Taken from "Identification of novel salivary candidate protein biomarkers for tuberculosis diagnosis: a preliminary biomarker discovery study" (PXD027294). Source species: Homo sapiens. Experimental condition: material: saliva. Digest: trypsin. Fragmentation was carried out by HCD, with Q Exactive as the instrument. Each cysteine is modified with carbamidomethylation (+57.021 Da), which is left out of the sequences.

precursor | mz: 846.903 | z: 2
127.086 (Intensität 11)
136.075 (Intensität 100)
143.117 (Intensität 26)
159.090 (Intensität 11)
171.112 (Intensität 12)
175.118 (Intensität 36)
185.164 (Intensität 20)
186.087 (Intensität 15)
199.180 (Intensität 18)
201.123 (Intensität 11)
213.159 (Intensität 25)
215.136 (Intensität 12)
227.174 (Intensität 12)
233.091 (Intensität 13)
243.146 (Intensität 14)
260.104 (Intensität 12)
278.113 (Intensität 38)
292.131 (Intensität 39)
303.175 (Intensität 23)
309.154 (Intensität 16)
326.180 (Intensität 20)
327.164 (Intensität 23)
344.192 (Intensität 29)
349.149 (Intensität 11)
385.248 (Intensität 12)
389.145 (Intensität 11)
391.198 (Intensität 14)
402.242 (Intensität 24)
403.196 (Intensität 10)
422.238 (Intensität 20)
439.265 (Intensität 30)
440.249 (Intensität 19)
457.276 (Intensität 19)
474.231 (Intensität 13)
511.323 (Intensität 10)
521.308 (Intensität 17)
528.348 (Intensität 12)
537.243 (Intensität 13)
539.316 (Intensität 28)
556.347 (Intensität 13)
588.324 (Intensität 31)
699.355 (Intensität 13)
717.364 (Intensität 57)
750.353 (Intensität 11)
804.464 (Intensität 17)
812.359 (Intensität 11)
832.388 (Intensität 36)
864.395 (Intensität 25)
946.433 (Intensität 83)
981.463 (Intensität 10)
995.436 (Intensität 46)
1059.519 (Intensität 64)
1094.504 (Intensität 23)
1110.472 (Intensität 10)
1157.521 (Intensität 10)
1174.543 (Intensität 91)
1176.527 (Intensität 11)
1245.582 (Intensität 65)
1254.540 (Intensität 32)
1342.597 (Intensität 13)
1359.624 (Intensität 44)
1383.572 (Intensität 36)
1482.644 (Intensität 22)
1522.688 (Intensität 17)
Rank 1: GIYNADLNDEWVQR
Confidence: confident
Lower-ranked matches: none
Modifications: none
Chemical formula: C74H109N21O25
Theoretical neutral mass: 1691.7903 Da
Intensity explained: 52%
Bonds covered: 12 of 13
Protein match: Cystatin-SN (CST1, P01037)
Residues: 33-46
Cleavage: one end was not made by the enzyme
Order not shown by the fragments: G1-I2
Matched peaks: 136.075 is imm Y | 143.117 is a2 | 159.090 is imm W | 171.112 is b2 | 175.118 is y1 | 186.087 is int(NA) | 278.113 is int(YN) | 303.175 is y2 | 349.149 is int(YNA) | 391.198 is int(IYN) | 402.242 is y3 | 588.324 is y4 | 699.355 is y5-H2O | 717.364 is y5 | 832.388 is y6 | 946.433 is y7 | 1059.519 is y8 | 1157.521 is y9-NH3 | 1174.543 is y9 | 1245.582 is y10 | 1342.597 is y11-NH3 | 1359.624 is y11 | 1522.688 is y12